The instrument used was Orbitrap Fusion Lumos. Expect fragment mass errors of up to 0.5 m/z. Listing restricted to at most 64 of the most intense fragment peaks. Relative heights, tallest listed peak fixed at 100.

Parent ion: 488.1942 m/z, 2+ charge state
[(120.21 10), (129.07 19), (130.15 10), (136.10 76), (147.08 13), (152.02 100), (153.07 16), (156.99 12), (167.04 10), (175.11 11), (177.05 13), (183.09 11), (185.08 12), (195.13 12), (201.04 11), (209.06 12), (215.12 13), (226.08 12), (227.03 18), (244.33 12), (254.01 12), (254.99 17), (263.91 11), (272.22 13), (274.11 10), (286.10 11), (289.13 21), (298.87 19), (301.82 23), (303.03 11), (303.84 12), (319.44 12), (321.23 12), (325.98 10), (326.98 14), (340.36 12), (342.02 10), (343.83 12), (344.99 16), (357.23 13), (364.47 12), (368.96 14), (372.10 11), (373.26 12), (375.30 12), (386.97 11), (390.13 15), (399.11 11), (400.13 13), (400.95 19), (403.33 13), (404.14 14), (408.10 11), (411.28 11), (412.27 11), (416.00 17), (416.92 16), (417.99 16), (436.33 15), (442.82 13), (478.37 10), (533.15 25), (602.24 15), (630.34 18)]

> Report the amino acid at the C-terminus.
Lysine (K)

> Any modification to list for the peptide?
Yes. Present: phosphorylation on S4.

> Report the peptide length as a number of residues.
Number of residues: 9.

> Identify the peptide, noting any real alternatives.
AGFS[Phospho]PDSSK
How sure: almost certain

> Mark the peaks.
129.07 (b2) | 147.08 (y1) | 321.23 (y3) | 436.33 (y4) | 533.15 (y5) | 602.24 (y6-H3PO4)

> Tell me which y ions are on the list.
y1, y3, y4 and y5.